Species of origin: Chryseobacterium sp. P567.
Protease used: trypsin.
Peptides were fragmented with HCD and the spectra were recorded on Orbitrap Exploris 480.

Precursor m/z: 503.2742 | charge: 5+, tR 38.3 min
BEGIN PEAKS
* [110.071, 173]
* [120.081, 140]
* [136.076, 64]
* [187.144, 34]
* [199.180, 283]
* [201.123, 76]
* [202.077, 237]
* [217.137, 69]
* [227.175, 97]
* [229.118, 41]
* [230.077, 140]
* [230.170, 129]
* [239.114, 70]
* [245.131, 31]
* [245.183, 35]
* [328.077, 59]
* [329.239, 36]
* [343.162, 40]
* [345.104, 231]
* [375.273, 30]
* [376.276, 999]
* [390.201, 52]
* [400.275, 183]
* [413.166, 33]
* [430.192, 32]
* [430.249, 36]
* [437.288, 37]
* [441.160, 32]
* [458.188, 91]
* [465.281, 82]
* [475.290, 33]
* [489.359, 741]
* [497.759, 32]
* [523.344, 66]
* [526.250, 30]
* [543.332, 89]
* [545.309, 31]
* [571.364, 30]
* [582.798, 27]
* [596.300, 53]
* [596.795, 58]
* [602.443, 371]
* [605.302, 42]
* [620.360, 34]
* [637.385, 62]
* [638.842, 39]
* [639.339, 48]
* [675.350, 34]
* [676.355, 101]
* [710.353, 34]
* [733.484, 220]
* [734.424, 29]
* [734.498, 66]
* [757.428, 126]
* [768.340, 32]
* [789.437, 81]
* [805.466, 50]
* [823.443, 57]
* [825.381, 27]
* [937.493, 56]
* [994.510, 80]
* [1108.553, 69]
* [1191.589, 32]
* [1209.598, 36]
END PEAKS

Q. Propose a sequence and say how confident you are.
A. IITHPNFNGNTLDNDIMLIK[TMT6plex]
How sure: almost certain, 99%
Runners-up: none found

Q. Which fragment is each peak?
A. 376.28 = y1, 489.36 = y2, 602.44 = y3, 199.18 = a2, 345.10 = internal-DND, 733.48 = y4, 110.07 = immonium H, 120.08 = immonium F, 230.08 = internal-DN, 230.17 = cleaved tag, 227.18 = b2, 458.19 = internal-LDND, 465.28 = b4, 994.51 = b9, 201.12 = internal-LD-CO, 239.11 = internal-TH, 217.14 = internal-IM-CO, 1108.55 = b10, 596.80 = b11-NH3++, 823.44 = b7, 937.49 = b8, 596.30 = b11-H2O++, 605.30 = b11++, 229.12 = internal-LD, 343.16 = internal-LDN, 437.29 = a4, 1209.60 = b11, 245.18 = y2++, 710.35 = b13-H2O++, 497.76 = b9++, 1191.59 = b11-H2O, 245.13 = internal-IM, 825.38 = b15-NH3++

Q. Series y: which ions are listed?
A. y1, y2, y3 and y4.

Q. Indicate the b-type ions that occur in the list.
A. b2, b4, b7, b8, b9, b10 and b11.

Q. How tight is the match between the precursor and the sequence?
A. The error is -0.5 ppm, given a calculated m/z of 503.2744.